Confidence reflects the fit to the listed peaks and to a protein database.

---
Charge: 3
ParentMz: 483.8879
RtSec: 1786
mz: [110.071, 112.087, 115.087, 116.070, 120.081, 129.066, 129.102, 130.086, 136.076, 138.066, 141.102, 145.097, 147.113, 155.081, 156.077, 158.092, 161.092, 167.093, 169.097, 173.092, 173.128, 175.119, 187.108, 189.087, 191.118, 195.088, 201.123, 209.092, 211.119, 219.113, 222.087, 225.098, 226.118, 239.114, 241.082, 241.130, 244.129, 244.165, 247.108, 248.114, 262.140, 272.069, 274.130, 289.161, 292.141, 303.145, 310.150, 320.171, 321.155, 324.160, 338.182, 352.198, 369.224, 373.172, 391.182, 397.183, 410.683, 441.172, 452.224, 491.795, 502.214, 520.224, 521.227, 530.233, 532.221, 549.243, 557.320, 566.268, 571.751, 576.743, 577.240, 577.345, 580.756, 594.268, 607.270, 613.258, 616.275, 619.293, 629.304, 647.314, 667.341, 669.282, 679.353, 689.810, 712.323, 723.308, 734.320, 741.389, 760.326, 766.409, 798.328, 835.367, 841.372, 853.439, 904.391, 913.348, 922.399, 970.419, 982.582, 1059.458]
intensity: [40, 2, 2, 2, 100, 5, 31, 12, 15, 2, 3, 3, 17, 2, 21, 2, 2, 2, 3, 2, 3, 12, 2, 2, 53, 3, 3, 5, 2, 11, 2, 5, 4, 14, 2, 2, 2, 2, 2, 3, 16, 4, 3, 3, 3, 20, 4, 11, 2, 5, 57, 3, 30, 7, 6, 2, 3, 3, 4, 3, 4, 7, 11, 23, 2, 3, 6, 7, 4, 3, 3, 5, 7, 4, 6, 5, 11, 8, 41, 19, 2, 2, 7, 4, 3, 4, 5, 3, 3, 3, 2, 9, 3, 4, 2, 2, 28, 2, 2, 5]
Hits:
* AFATHSTDVEEDK (0.99)
Formula: C61H92N16O25 | Error: -0.1 ppm | Bonds covered: 11 of 12 | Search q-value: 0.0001 | Protein match: S-arrestin (SAG, P08168) | Organism: Bos taurus | Neutral mass: 1448.642 Da | Order not shown by the fragments: T4-H5
Labelled peaks:
| m/z | ion |
|---|---|
| 110.07 | Imm-H |
| 120.08 | Imm-F |
| 129.10 | y1-H2O |
| 130.09 | y1-NH3 |
| 145.10 | int AT-CO |
| 147.11 | y1 |
| 155.08 | int AT-H2O |
| 161.09 | int ST-CO |
| 173.09 | int AT |
| 189.09 | int ST |
| 191.12 | a2 |
| 211.12 | int TH-CO |
| 219.11 | b2 |
| 225.10 | int HS |
| 239.11 | int TH |
| 244.13 | y2-H2O |
| 262.14 | y2 |
| 310.15 | y5^2 |
| 373.17 | y3-H2O |
| 391.18 | y3 |
| 397.18 | int ATHS |
| 441.17 | int HSTD |
| 502.21 | y4-H2O |
| 520.22 | y4 |
| 571.75 | y10-H2O^2 |
| 580.76 | y10^2 |
| 607.27 | y11-H2O^2 |
| 616.28 | y11^2 |
| 619.29 | y5 |
| 689.81 | y12^2 |
| 734.32 | y6 |
| 835.37 | y7 |
| 904.39 | y8-H2O |
| 922.40 | y8 |

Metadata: Species sampled: Bos taurus. Conditions of this sample: material: rod outer segment membranes. Digestion of the proteins employed trypsin. Acquired on Orbitrap Exploris 480 with HCD.